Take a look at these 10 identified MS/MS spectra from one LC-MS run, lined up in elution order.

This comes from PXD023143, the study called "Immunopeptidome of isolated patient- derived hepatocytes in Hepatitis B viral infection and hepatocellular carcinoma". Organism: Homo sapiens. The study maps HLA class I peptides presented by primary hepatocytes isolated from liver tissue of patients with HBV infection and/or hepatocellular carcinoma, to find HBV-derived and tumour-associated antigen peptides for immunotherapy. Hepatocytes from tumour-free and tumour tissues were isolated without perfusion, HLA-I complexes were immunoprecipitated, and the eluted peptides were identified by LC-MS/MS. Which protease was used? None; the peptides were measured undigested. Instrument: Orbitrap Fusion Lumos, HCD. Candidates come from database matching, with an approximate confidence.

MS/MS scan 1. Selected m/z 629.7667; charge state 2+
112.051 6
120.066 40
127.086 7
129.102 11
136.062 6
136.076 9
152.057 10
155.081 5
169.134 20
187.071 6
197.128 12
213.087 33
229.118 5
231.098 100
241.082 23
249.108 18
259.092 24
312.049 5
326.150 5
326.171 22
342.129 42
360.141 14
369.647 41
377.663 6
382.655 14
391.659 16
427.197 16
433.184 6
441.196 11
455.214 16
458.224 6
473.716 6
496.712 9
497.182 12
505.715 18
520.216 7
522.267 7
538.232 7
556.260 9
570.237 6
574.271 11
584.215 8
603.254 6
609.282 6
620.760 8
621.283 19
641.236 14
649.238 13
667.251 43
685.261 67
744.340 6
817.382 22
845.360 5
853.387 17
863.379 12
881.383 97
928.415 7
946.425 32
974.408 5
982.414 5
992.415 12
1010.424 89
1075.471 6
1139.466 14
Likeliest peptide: M(ox)PDHSTPVEET [high, 99%]
Fragment assignments:
112.051 6 ?
120.066 40 y1
127.086 7 ?
129.102 11 ?
136.062 6 ?
136.076 9 ?
152.057 10 ?
155.081 5 ?
169.134 20 internal PV-CO
187.071 6 ?
197.128 12 internal PV
213.087 33 internal PD
229.118 5 internal VE
231.098 100 y2-H2O
241.082 23 internal EE-H2O
249.108 18 y2
259.092 24 internal EE
312.049 5 ?
326.150 5 ?
326.171 22 internal PVE
342.129 42 ?
360.141 14 y3-H2O
369.647 41 ?
377.663 6 ?
382.655 14 b7-H2O++
391.659 16 b7++
427.197 16 ?
433.184 6 b4-CH4SO
441.196 11 b8++
455.214 16 internal PVEE
458.224 6 ?
473.716 6 ?
496.712 9 b9-H2O++
497.182 12 b4
505.715 18 b9++
520.216 7 b5-CH4SO
522.267 7 ?
538.232 7 ?
556.260 9 y5-H2O
570.237 6 b10++
574.271 11 y5
584.215 8 b5
603.254 6 ?
609.282 6 ?
620.760 8 p-H2O++
621.283 19 ?
641.236 14 ?
649.238 13 ?
667.251 43 b6-H2O
685.261 67 b6
744.340 6 y7-H2O
817.382 22 b8-CH4SO
845.360 5 ?
853.387 17 a8
863.379 12 b8-H2O
881.383 97 b8
928.415 7 ?
946.425 32 b9-CH4SO
974.408 5 ?
982.414 5 ?
992.415 12 b9-H2O
1010.424 89 b9
1075.471 6 b10-CH4SO
1139.466 14 b10

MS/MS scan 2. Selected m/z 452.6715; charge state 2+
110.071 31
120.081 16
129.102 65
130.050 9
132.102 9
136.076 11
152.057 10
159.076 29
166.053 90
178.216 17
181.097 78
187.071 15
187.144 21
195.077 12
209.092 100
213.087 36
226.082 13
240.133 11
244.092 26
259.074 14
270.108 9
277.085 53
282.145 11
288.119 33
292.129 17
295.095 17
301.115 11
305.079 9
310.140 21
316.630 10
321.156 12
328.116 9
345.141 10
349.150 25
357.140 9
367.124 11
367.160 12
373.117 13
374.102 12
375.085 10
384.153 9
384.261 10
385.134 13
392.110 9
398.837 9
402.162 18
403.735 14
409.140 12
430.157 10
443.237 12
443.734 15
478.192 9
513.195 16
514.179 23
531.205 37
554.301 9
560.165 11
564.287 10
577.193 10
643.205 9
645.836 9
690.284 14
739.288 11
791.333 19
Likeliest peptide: (pyro)-QPTGENEM(ox) [high, 99%]
Fragment assignments:
110.071 31 ?
120.081 16 ?
129.102 65 ?
130.050 9 ?
132.102 9 ?
136.076 11 ?
152.057 10 ?
159.076 29 ?
166.053 90 y1
178.216 17 ?
181.097 78 a2
187.071 15 ?
187.144 21 ?
195.077 12 ?
209.092 100 b2
213.087 36 ?
226.082 13 ?
240.133 11 ?
244.092 26 ?
259.074 14 ?
270.108 9 internal TGE-H2O
277.085 53 y2-H2O
282.145 11 a3
288.119 33 internal TGE
292.129 17 b3-H2O
295.095 17 y2
301.115 11 internal GEN
305.079 9 ?
310.140 21 b3
316.630 10 ?
321.156 12 ?
328.116 9 ?
345.141 10 y3-CH4SO
349.150 25 b4-H2O
357.140 9 ?
367.124 11 ?
367.160 12 b4
373.117 13 ?
374.102 12 ?
375.085 10 ?
384.153 9 ?
384.261 10 ?
385.134 13 ?
392.110 9 y3-NH3
398.837 9 ?
402.162 18 internal TGEN
403.735 14 ?
409.140 12 y3
430.157 10 internal GENE
443.237 12 ?
443.734 15 ?
478.192 9 b5-H2O
513.195 16 ?
514.179 23 ?
531.205 37 y5-CH4SO
554.301 9 ?
560.165 11 ?
564.287 10 ?
577.193 10 y5-H2O
643.205 9 ?
645.836 9 ?
690.284 14 ?
739.288 11 b7
791.333 19 ?

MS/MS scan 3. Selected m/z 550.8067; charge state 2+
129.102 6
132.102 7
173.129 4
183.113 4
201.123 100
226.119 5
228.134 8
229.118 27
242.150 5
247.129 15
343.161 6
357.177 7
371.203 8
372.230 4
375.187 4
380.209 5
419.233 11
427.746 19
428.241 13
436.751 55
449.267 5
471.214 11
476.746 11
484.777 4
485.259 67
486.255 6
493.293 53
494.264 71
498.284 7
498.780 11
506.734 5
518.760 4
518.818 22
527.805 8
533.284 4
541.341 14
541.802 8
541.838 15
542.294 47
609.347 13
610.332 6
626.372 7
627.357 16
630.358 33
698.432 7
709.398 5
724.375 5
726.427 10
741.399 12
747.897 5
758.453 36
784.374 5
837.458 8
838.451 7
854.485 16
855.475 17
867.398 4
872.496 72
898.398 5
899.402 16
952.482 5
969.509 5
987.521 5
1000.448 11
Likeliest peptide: DLNKRVQDL [high, 99%]
Fragment assignments:
129.102 6 ?
132.102 7 y1
173.129 4 ?
183.113 4 ?
201.123 100 a2
226.119 5 ?
228.134 8 internal LN
229.118 27 b2
242.150 5 ?
247.129 15 y2
343.161 6 b3
357.177 7 y3-H2O
371.203 8 ?
372.230 4 ?
375.187 4 y3
380.209 5 ?
419.233 11 b7-NH3++
427.746 19 b7++
428.241 13 y7-NH3++
436.751 55 y7++
449.267 5 ?
471.214 11 ?
476.746 11 b8-NH3++
484.777 4 y8-NH3++
485.259 67 b8++
486.255 6 ?
493.293 53 y8++
494.264 71 ?
498.284 7 ?
498.780 11 ?
506.734 5 ?
518.760 4 ?
518.818 22 ?
527.805 8 ?
533.284 4 ?
541.341 14 ?
541.802 8 p-H2O++
541.838 15 ?
542.294 47 p-NH3++
609.347 13 b5-H2O
610.332 6 b5-NH3
626.372 7 ?
627.357 16 b5
630.358 33 y5
698.432 7 a6
709.398 5 b6-NH3
724.375 5 ?
726.427 10 b6
741.399 12 ?
747.897 5 ?
758.453 36 y6
784.374 5 ?
837.458 8 b7-NH3
838.451 7 ?
854.485 16 b7
855.475 17 y7-NH3
867.398 4 ?
872.496 72 y7
898.398 5 ?
899.402 16 ?
952.482 5 b8-NH3
969.509 5 b8
987.521 5 ?
1000.448 11 ?

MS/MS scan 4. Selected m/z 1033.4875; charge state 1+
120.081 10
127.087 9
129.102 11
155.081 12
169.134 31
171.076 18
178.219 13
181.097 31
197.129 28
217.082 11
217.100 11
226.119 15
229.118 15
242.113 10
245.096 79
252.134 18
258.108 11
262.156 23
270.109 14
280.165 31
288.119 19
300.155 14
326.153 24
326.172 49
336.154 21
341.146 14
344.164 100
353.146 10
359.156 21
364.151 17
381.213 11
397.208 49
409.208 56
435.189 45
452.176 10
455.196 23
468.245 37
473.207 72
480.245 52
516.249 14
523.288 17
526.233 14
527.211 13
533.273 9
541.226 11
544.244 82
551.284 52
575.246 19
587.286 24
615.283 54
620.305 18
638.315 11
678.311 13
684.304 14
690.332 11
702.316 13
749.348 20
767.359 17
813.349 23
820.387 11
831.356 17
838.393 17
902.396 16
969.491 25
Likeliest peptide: M(ox)PVEAASEAL [high, 99%]
Fragment assignments:
120.081 10 ?
127.087 9 ?
129.102 11 ?
155.081 12 ?
169.134 31 ?
171.076 18 ?
178.219 13 ?
181.097 31 b2-CH4SO
197.129 28 ?
217.082 11 ?
217.100 11 a2
226.119 15 ?
229.118 15 ?
242.113 10 ?
245.096 79 b2
252.134 18 ?
258.108 11 ?
262.156 23 ?
270.109 14 internal ASE-H2O
280.165 31 b3-CH4SO
288.119 19 internal ASE
300.155 14 internal VEA
326.153 24 ?
326.172 49 internal PVE
336.154 21 ?
341.146 14 ?
344.164 100 b3
353.146 10 ?
359.156 21 internal EAAS
364.151 17 ?
381.213 11 ?
397.208 49 internal PVEA
409.208 56 b4-CH4SO
435.189 45 ?
452.176 10 ?
455.196 23 ?
468.245 37 internal PVEAA
473.207 72 b4
480.245 52 b5-CH4SO
516.249 14 a5
523.288 17 ?
526.233 14 b5-H2O
527.211 13 ?
533.273 9 ?
541.226 11 ?
544.244 82 b5
551.284 52 b6-CH4SO
575.246 19 ?
587.286 24 a6
615.283 54 b6
620.305 18 ?
638.315 11 b7-CH4SO
678.311 13 ?
684.304 14 b7-H2O
690.332 11 y7
702.316 13 b7
749.348 20 ?
767.359 17 b8-CH4SO
813.349 23 b8-H2O
820.387 11 ?
831.356 17 b8
838.393 17 b9-CH4SO
902.396 16 b9
969.491 25 p-CH4SO

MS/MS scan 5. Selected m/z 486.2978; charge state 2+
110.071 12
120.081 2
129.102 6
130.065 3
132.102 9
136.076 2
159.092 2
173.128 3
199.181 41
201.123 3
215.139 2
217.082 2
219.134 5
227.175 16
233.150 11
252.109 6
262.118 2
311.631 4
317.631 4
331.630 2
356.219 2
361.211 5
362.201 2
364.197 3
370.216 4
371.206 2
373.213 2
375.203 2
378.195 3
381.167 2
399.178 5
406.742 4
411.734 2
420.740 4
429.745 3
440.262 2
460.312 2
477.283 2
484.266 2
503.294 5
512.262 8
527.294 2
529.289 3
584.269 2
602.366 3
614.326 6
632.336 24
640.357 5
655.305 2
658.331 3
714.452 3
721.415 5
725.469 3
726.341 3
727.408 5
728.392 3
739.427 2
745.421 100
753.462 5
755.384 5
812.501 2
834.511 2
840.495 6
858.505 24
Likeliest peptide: LLIERGASL [fairly high, 90%]; alternatively LLLERQSL [very low, 5%]
Fragment assignments (first sequence):
110.071 12 ?
120.081 2 ?
129.102 6 ?
130.065 3 ?
132.102 9 y1
136.076 2 ?
159.092 2 ?
173.128 3 ?
199.181 41 a2
201.123 3 y2-H2O
215.139 2 ?
217.082 2 ?
219.134 5 y2
227.175 16 b2
233.150 11 ?
252.109 6 ?
262.118 2 ?
311.631 4 ?
317.631 4 ?
331.630 2 ?
356.219 2 internal LIE
361.211 5 ?
362.201 2 ?
364.197 3 ?
370.216 4 ?
371.206 2 ?
373.213 2 y7++
375.203 2 ?
378.195 3 ?
381.167 2 ?
399.178 5 ?
406.742 4 ?
411.734 2 ?
420.740 4 ?
429.745 3 ?
440.262 2 ?
460.312 2 ?
477.283 2 ?
484.266 2 ?
503.294 5 y5
512.262 8 ?
527.294 2 ?
529.289 3 ?
584.269 2 ?
602.366 3 ?
614.326 6 y6-H2O
632.336 24 y6
640.357 5 ?
655.305 2 ?
658.331 3 ?
714.452 3 ?
721.415 5 ?
725.469 3 a7
726.341 3 ?
727.408 5 y7-H2O
728.392 3 y7-NH3
739.427 2 ?
745.421 100 y7
753.462 5 b7
755.384 5 ?
812.501 2 a8
834.511 2 ?
840.495 6 b8
858.505 24 y8

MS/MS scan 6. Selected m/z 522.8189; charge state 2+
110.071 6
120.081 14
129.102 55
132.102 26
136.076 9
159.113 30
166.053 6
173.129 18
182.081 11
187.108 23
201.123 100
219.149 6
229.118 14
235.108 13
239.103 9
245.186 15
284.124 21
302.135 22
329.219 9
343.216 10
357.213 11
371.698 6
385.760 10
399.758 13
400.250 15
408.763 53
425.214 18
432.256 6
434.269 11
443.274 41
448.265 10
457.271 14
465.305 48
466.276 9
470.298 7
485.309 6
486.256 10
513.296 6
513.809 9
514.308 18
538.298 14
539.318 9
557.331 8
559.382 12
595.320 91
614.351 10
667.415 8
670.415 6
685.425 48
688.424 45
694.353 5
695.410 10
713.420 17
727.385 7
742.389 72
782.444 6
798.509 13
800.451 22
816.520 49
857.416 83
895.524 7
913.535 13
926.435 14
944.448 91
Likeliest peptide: DLKEKVSLL [high, 99%]
Fragment assignments:
110.071 6 ?
120.081 14 ?
129.102 55 ?
132.102 26 y1
136.076 9 ?
159.113 30 ?
166.053 6 ?
173.129 18 ?
182.081 11 ?
187.108 23 ?
201.123 100 a2
219.149 6 ?
229.118 14 b2
235.108 13 ?
239.103 9 ?
245.186 15 y2
284.124 21 ?
302.135 22 ?
329.219 9 a3
343.216 10 ?
357.213 11 b3
371.698 6 ?
385.760 10 ?
399.758 13 y7-H2O++
400.250 15 y7-NH3++
408.763 53 y7++
425.214 18 ?
432.256 6 ?
434.269 11 ?
443.274 41 ?
448.265 10 b8-H2O++
457.271 14 b8++
465.305 48 y8++
466.276 9 ?
470.298 7 ?
485.309 6 internal KEKV
486.256 10 b4
513.296 6 ?
513.809 9 p-H2O++
514.308 18 p-NH3++
538.298 14 ?
539.318 9 ?
557.331 8 ?
559.382 12 y5
595.320 91 ?
614.351 10 b5
667.415 8 ?
670.415 6 y6-H2O
685.425 48 a6
688.424 45 y6
694.353 5 ?
695.410 10 b6-H2O
713.420 17 b6
727.385 7 ?
742.389 72 ?
782.444 6 b7-H2O
798.509 13 y7-H2O
800.451 22 b7
816.520 49 y7
857.416 83 ?
895.524 7 b8-H2O
913.535 13 b8
926.435 14 ?
944.448 91 ?
Likely co-fragmented peptide: VSDFGLSRY, charge 2, m/z 522.26; its peaks: y1 182.081, b2 187.108, b3 302.135, y3 425.214, y4 538.298, y5 595.320, y6 742.389, y7 857.416, y8 944.448

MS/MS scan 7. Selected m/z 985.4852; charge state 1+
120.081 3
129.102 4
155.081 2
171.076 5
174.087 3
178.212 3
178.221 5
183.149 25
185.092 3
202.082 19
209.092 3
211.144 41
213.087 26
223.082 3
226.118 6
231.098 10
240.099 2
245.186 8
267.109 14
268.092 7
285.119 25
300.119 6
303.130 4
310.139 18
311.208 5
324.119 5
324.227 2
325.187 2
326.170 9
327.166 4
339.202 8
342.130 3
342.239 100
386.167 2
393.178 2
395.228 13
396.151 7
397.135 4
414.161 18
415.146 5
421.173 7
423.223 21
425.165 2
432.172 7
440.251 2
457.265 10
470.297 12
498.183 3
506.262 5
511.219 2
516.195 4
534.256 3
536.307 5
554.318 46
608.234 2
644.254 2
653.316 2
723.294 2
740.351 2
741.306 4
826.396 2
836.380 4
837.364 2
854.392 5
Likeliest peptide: NSTEPDPLL [high, 99%]
Fragment assignments:
120.081 3 ?
129.102 4 ?
155.081 2 ?
171.076 5 ?
174.087 3 a2
178.212 3 ?
178.221 5 ?
183.149 25 internal PL-CO
185.092 3 internal PD-CO
202.082 19 b2
209.092 3 ?
211.144 41 internal PL
213.087 26 internal PD
223.082 3 ?
226.118 6 ?
231.098 10 internal TE
240.099 2 ?
245.186 8 y2
267.109 14 ?
268.092 7 ?
285.119 25 ?
300.119 6 ?
303.130 4 b3
310.139 18 internal PDP
311.208 5 ?
324.119 5 internal EPD-H2O
324.227 2 y3-H2O
325.187 2 ?
326.170 9 internal DPL
327.166 4 ?
339.202 8 ?
342.130 3 internal EPD
342.239 100 y3
386.167 2 ?
393.178 2 ?
395.228 13 ?
396.151 7 ?
397.135 4 ?
414.161 18 b4-H2O
415.146 5 b4-NH3
421.173 7 ?
423.223 21 internal PDPL
425.165 2 ?
432.172 7 b4
440.251 2 ?
457.265 10 y4
470.297 12 ?
498.183 3 ?
506.262 5 ?
511.219 2 b5-H2O
516.195 4 ?
534.256 3 ?
536.307 5 y5-H2O
554.318 46 y5
608.234 2 ?
644.254 2 b6
653.316 2 ?
723.294 2 b7-H2O
740.351 2 ?
741.306 4 b7
826.396 2 a8
836.380 4 b8-H2O
837.364 2 b8-NH3
854.392 5 b8

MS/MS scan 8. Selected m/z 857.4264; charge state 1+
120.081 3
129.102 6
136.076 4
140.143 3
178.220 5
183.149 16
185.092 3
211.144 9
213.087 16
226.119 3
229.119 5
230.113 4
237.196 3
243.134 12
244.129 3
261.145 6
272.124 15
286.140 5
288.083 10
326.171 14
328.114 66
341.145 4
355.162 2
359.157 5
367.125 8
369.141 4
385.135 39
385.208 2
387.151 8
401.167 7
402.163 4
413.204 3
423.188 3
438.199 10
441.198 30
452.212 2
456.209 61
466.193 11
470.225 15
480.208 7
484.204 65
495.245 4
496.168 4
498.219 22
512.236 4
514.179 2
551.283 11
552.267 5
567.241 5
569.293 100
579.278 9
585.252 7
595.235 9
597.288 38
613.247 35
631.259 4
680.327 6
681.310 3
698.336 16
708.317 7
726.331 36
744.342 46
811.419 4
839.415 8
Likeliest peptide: LPDDGVEL [high, 99%]
Fragment assignments:
120.081 3 ?
129.102 6 ?
136.076 4 ?
140.143 3 ?
178.220 5 ?
183.149 16 a2
185.092 3 ?
211.144 9 b2
213.087 16 ?
226.119 3 ?
229.119 5 ?
230.113 4 ?
237.196 3 ?
243.134 12 y2-H2O
244.129 3 ?
261.145 6 y2
272.124 15 internal DGV
286.140 5 internal GVE
288.083 10 internal DDG
326.171 14 b3
328.114 66 internal PDD
341.145 4 ?
355.162 2 ?
359.157 5 ?
367.125 8 ?
369.141 4 ?
385.135 39 internal PDDG
385.208 2 ?
387.151 8 internal DDGV
401.167 7 internal DGVE
402.163 4 ?
413.204 3 a4
423.188 3 b4-H2O
438.199 10 ?
441.198 30 b4
452.212 2 ?
456.209 61 ?
466.193 11 ?
470.225 15 a5
480.208 7 b5-H2O
484.204 65 internal PDDGV
495.245 4 ?
496.168 4 ?
498.219 22 b5
512.236 4 ?
514.179 2 ?
551.283 11 ?
552.267 5 ?
567.241 5 ?
569.293 100 a6
579.278 9 b6-H2O
585.252 7 ?
595.235 9 ?
597.288 38 b6
613.247 35 internal PDDGVE
631.259 4 ?
680.327 6 ?
681.310 3 ?
698.336 16 a7
708.317 7 b7-H2O
726.331 36 b7
744.342 46 y7
811.419 4 ?
839.415 8 p-H2O

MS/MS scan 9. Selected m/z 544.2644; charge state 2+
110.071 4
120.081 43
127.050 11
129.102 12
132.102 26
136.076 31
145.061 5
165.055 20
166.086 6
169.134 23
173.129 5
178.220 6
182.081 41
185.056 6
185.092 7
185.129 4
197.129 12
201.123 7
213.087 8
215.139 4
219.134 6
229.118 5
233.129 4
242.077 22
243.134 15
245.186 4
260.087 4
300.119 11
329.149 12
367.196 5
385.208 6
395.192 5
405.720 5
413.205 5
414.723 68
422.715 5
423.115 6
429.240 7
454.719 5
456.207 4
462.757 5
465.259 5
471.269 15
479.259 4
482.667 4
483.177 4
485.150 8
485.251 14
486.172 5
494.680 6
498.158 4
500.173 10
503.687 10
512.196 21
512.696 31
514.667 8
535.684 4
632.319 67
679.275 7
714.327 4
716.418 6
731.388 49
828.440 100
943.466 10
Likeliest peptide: GSDPVFRFY [high, 99%]
Fragment assignments:
110.071 4 ?
120.081 43 imm F
127.050 11 b2-H2O
129.102 12 ?
132.102 26 ?
136.076 31 imm Y
145.061 5 b2
165.055 20 ?
166.086 6 ?
169.134 23 internal PV-CO
173.129 5 ?
178.220 6 ?
182.081 41 y1
185.056 6 ?
185.092 7 internal DP-CO
185.129 4 ?
197.129 12 internal PV
201.123 7 ?
213.087 8 internal DP
215.139 4 ?
219.134 6 ?
229.118 5 ?
233.129 4 ?
242.077 22 b3-H2O
243.134 15 ?
245.186 4 ?
260.087 4 b3
300.119 11 internal SDP
329.149 12 y2
367.196 5 ?
385.208 6 ?
395.192 5 ?
405.720 5 ?
413.205 5 ?
414.723 68 y6++
422.715 5 ?
423.115 6 ?
429.240 7 ?
454.719 5 ?
456.207 4 b5
462.757 5 ?
465.259 5 ?
471.269 15 ?
479.259 4 ?
482.667 4 ?
483.177 4 ?
485.150 8 ?
485.251 14 y3
486.172 5 ?
494.680 6 ?
498.158 4 ?
500.173 10 ?
503.687 10 ?
512.196 21 ?
512.696 31 ?
514.667 8 ?
535.684 4 ?
632.319 67 y4
679.275 7 ?
714.327 4 ?
716.418 6 ?
731.388 49 y5
828.440 100 y6
943.466 10 y7

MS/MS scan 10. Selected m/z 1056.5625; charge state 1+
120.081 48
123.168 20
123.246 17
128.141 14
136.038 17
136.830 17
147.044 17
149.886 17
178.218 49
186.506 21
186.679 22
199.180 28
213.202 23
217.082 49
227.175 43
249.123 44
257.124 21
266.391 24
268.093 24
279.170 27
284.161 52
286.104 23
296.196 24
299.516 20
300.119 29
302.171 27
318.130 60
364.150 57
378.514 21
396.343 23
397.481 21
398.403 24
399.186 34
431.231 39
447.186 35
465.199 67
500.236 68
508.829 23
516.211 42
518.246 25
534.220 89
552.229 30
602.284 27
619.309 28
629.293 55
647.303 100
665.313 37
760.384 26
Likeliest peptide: FTDTSIILF [high, 99%]
Fragment assignments:
120.081 48 imm F
123.168 20 ?
123.246 17 ?
128.141 14 ?
136.038 17 ?
136.830 17 ?
147.044 17 ?
149.886 17 ?
178.218 49 ?
186.506 21 ?
186.679 22 ?
199.180 28 ?
213.202 23 ?
217.082 49 ?
227.175 43 ?
249.123 44 b2
257.124 21 ?
266.391 24 ?
268.093 24 ?
279.170 27 y2
284.161 52 internal TSI-H2O
286.104 23 ?
296.196 24 ?
299.516 20 ?
300.119 29 internal TDT-H2O
302.171 27 internal TSI
318.130 60 internal TDT
364.150 57 b3
378.514 21 ?
396.343 23 ?
397.481 21 ?
398.403 24 ?
399.186 34 ?
431.231 39 ?
447.186 35 b4-H2O
465.199 67 b4
500.236 68 ?
508.829 23 ?
516.211 42 ?
518.246 25 ?
534.220 89 b5-H2O
552.229 30 b5
602.284 27 ?
619.309 28 ?
629.293 55 ?
647.303 100 b6-H2O
665.313 37 b6
760.384 26 b7-H2O